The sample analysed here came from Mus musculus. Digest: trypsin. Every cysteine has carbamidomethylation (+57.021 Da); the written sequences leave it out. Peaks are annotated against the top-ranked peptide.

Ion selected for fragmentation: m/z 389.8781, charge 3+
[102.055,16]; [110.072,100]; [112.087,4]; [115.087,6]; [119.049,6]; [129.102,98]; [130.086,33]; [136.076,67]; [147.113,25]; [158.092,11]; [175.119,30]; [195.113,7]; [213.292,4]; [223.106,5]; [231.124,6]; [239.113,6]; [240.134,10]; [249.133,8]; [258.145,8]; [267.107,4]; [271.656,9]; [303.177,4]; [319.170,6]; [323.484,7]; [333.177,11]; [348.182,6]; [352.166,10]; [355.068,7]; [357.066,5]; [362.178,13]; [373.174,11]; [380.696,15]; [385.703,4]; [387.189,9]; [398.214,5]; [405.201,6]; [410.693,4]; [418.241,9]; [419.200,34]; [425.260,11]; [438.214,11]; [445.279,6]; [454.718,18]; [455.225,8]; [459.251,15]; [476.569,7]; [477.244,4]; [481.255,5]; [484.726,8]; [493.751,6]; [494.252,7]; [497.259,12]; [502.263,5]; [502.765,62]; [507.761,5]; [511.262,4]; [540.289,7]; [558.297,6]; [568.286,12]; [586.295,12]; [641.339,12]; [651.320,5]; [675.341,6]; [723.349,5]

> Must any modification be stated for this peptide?
None.

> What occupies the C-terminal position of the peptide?
Lysine, symbol K.

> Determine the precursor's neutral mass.
1166.612 Da [(m/z − 1.00728) × 3].

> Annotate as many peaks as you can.
147.113 (y1 +K), 445.279 (y4 +NAL), 398.214 (b4), 586.295 (b6 +TS), 723.349 (b7 +H), 362.178 (b7^2+), 419.200 (b8^2+ +N), 454.718 (b9^2+ +A), 511.262 (b10^2+ +L), 129.102 (y1-H2O), 130.086 (y1-NH3), 497.259 (y10-H2O^2+), 481.255 (b5-H2O), 568.286 (b6-H2O), 410.693 (b8-NH3^2+), 502.263 (b10-H2O^2+), 558.297 (a6), 110.072 (H immonium), 112.087 (R-NH3 immonium)

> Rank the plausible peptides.
RPSGTSHNALK
How sure: firm, 98%

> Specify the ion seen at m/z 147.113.
It is y1 at m/z 147.113: the last residue (K), charge 1+.

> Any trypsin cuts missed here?
Zero missed sites.

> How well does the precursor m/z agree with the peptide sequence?
The theoretical value, m/z 389.8791, yields a relative error of -2.7 ppm.

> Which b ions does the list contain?
b4, b6, b7, b8, b9 and b10.